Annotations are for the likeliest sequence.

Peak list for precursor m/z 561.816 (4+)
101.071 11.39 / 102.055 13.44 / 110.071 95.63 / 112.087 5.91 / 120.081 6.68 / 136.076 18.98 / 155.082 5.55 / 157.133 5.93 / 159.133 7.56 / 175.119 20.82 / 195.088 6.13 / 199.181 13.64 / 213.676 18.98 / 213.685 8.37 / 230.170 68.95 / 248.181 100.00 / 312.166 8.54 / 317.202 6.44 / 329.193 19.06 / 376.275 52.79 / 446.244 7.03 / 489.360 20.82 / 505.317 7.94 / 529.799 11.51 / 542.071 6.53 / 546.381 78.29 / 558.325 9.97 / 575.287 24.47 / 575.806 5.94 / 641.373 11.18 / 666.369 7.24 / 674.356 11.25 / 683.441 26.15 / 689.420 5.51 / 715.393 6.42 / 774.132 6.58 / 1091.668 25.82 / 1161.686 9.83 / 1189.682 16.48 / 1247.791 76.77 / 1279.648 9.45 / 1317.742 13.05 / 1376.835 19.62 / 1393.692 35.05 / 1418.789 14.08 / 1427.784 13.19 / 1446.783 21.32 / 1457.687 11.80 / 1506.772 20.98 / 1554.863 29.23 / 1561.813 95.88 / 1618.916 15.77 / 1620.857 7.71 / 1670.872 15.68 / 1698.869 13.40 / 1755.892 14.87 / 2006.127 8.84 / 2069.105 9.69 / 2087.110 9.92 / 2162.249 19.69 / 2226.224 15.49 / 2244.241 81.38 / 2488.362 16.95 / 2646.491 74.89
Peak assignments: 376.275 y1, 489.360 y2, 546.381 y3, 683.441 y4, 317.202 b1, 446.244 b2, 575.287 b3, 674.356 b4, 1189.682 b7, 1317.742 b8, 1446.783 b9, 1561.813 b10, 1698.869 b11, 1755.892 b12, 1161.686 a7, 1418.789 a9, 1670.872 a11, 2244.241 prec, 101.071 imm(Q), 102.055 imm(E), 110.071 imm(H), 230.170 intact tag
Suggested sequence: [+229.1629]-SEEVTGK[+229.1629]QEDHGIK[+229.1629]
Chance of being right: 0.99
Next best: -
Modifications: a TMT 6/10/11-plex tag on the N-terminus, a TMT 6/10/11-plex tag on K7 and a TMT 6/10/11-plex tag on K14; Intensity explained: 49%; Backbone bonds with an ion: 11 of 13; Residues whose order the peaks leave open: T5-K7

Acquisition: This sample is of Homo sapiens origin. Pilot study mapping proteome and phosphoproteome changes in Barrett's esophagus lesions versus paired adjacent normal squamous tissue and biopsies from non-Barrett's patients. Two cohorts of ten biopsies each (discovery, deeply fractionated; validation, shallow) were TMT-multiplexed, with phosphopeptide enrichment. The sample: material: esophageal biopsy; multiplexed: Barrett's esophagus, paired adjacent normal and non-Barrett's control biopsies. Peptides were generated by digestion with trypsin. Instrument used: Q Exactive HF-X. Multiply charged fragments may be listed at their singly charged m/z, since the data were charge-deconvoluted.